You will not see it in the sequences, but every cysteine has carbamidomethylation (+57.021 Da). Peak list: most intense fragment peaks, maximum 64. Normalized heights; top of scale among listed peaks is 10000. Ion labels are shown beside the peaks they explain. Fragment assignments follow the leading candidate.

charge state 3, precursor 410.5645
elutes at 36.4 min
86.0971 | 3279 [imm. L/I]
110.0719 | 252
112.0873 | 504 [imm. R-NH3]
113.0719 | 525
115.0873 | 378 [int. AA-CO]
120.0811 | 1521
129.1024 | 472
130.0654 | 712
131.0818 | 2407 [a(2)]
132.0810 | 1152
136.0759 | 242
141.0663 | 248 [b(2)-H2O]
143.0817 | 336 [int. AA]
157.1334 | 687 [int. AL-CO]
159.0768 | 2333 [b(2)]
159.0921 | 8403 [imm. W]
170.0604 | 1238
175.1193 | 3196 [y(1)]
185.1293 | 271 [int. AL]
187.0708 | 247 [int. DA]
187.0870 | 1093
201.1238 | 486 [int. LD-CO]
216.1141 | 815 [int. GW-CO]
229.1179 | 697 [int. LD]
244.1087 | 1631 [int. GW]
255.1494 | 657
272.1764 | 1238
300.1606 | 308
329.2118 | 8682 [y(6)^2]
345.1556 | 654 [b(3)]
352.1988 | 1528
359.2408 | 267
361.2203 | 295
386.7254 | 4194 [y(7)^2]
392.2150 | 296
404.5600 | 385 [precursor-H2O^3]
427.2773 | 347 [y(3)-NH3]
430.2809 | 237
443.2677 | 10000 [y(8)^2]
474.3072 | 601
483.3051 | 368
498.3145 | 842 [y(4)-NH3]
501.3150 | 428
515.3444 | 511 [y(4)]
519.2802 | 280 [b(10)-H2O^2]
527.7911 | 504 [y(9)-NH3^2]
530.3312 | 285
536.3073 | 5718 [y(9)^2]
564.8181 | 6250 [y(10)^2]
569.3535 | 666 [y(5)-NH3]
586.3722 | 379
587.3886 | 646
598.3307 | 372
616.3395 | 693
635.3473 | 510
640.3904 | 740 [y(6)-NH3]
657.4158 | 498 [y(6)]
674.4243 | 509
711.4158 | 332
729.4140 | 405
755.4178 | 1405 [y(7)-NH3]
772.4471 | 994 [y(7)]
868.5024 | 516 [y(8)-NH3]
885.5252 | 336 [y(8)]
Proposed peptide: TGWLDAAALRR - 0.99
Theoretical neutral mass: 1228.6677 Da; Error: +3.3 ppm; Share of listed intensity explained: 80%; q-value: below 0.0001; Residues the ladder does not order: A8-R10

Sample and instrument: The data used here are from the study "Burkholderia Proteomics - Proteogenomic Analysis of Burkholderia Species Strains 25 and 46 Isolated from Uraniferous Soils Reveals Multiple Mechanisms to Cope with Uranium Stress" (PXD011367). Species: Burkholderia sp. H5.7(2011). Experimental condition: strain: SRS-46; genome: SAMN08567954; material: cells; treatment: untreated (no uranium); dose: 0 µM uranium; time: 1 day; medium: 4 M medium with 0.04% yeast extract. Enzyme used for proteolysis: trypsin. Instrument | Q Exactive.